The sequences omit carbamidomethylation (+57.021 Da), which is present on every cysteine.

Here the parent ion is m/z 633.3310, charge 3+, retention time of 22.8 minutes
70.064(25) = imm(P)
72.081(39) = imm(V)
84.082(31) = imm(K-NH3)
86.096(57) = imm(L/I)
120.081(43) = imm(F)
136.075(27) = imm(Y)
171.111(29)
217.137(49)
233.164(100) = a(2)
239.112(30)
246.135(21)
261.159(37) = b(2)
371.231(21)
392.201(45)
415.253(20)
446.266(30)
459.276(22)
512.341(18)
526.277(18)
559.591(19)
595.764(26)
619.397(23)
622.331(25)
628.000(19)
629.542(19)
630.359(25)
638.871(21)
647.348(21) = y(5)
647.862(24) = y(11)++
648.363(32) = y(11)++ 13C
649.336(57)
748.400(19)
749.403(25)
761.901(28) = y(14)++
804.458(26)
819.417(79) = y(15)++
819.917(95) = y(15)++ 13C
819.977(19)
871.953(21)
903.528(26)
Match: FLDNGGSGYVLKPDFLR (fairly confident)
Modifications: none
Matched intensity: 49%
Cleavages seen: 4 of 16
Observed mass: 1896.971 Da
Residues whose order the peaks leave open: F1-L2, N4-G6, S7-K12, P13-R17

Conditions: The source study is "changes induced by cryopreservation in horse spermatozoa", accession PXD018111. The sample analysed here came from Equus caballus. Cleavage enzyme: trypsin. Fragmentation used: CID.